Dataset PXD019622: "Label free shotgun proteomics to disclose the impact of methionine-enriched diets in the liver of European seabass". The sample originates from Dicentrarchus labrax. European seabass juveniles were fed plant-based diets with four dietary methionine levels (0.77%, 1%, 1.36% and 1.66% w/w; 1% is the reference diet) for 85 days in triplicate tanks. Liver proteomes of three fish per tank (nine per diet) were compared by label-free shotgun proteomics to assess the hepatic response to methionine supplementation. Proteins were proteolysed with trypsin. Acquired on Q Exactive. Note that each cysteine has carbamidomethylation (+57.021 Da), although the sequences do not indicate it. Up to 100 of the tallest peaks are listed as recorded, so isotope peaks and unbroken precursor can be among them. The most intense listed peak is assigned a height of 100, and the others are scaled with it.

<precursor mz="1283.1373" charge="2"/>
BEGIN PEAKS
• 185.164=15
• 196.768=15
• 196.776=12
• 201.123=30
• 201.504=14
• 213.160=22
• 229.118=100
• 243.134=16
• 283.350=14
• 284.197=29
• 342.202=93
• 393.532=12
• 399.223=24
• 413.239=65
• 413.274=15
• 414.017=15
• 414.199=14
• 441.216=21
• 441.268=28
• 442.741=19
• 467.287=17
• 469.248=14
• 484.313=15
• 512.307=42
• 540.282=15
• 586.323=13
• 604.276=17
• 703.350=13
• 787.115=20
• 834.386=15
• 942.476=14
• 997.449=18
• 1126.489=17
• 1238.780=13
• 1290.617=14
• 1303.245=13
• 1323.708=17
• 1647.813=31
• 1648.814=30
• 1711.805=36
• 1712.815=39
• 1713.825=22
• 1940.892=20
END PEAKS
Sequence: VEIVAINDPFIDLEYMVYM[+15.9949]FK 0.99
Modifications: oxidation on M19
Elemental formula: C121H181N23O34S2
Precursor mass error: +0.7 ppm
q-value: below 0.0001
Neutral mass: 2564.260 Da
Residues whose order the peaks leave open: V1-E2, N7-D8, P9-L13, M19-K21
Annotation: 441.216 y3, 604.276 y4, 703.350 y5, 834.386 y6, 997.449 y7, 1126.489 y8, 1711.805 y13, 1940.892 y15, 229.118 b2, 342.202 b3, 441.268 b4, 512.307 b5, 540.282 y4-64, 1647.813 y13-64, 201.123 a2, 413.274 a4, 484.313 a5, 185.164 int. IV-28, 213.160 int. IV, 243.134 int. EI, 284.197 int. IVA, 413.239 int. EIVA, 414.199 int. AIND, 586.323 int. PFIDL, 1648.814 y13-64 iso1, 1712.815 y13 iso1, 1713.825 y13 iso2